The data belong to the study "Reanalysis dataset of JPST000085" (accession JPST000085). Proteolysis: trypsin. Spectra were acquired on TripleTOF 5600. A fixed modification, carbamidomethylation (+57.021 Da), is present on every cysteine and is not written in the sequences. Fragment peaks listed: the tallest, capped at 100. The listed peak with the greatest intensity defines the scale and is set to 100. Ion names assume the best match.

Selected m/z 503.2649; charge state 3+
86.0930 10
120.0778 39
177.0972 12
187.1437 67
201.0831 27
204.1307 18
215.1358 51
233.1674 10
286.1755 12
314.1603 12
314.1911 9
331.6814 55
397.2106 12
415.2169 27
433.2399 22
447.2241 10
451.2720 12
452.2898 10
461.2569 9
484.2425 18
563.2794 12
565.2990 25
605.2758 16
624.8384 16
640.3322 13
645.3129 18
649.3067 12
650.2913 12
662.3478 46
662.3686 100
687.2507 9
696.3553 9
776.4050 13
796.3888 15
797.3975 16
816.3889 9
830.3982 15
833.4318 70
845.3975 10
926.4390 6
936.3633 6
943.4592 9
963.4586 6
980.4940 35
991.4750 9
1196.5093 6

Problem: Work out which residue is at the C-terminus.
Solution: Arginine, written R.

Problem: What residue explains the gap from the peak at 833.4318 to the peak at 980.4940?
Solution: The gap equals 147.0622 and corresponds to phenylalanine (F), which has a residue mass of 147.0684.

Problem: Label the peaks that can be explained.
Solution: {"451.27": "y3 +YLR", "565.30": "y4 +N", "662.37": "y5 +P", "331.68": "y5^2+", "776.41": "y6 +N", "833.43": "y7 +G", "980.49": "y8 +F", "215.14": "b2 +TI", "286.18": "b3 +A", "415.22": "b4 +E", "816.39": "y7-17", "963.46": "y8-17", "397.21": "b4-18", "187.14": "a2", "447.22": "int. EIFG"}

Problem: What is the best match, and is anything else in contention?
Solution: TIAEIFGNPNYLR, near certain, 99%